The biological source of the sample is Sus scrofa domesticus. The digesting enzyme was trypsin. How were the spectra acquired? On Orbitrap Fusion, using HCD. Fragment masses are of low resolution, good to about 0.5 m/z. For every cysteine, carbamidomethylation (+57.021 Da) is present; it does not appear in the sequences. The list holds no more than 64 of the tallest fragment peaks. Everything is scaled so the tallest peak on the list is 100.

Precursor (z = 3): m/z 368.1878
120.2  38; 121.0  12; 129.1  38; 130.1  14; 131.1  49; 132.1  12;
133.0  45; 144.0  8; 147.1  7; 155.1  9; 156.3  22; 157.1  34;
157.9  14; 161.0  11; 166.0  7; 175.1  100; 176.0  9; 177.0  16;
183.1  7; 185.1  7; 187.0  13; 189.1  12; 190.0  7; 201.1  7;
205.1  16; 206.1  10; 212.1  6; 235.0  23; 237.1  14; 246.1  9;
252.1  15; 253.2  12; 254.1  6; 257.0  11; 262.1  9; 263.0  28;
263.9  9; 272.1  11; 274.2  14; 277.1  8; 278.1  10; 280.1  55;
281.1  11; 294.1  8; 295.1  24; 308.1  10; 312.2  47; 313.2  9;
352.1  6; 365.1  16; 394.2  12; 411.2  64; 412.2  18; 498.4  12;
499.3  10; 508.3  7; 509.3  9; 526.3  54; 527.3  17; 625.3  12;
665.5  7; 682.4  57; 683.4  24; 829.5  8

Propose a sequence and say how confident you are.
1. LCFGVDVHR | confident

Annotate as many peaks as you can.
mz,ion
175.1,y1
411.2,y3
682.4,y6
280.1,b5-H2O 2+
526.3,y4
312.2,y2
120.2,immonium F
157.1,y1-H2O
683.4,y6 13C
412.2,y3 13C
527.3,y4 13C
274.2,b2
625.3,y5
394.2,y3-NH3
509.3,y4-NH3
246.1,a2
829.5,y7
294.1,y2-H2O
508.3,y4-H2O

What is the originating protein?
Uncharacterized protein (LOC110258345, A0A287BQ99), residues 572 to 580; the same sequence is also encoded elsewhere (other genes: 3).

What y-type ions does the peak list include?
y1, y2, y3, y4, y5, y6 and y7.

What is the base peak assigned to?
m/z 175.1 is identified as y1, representing the last residue (R), charge 1+.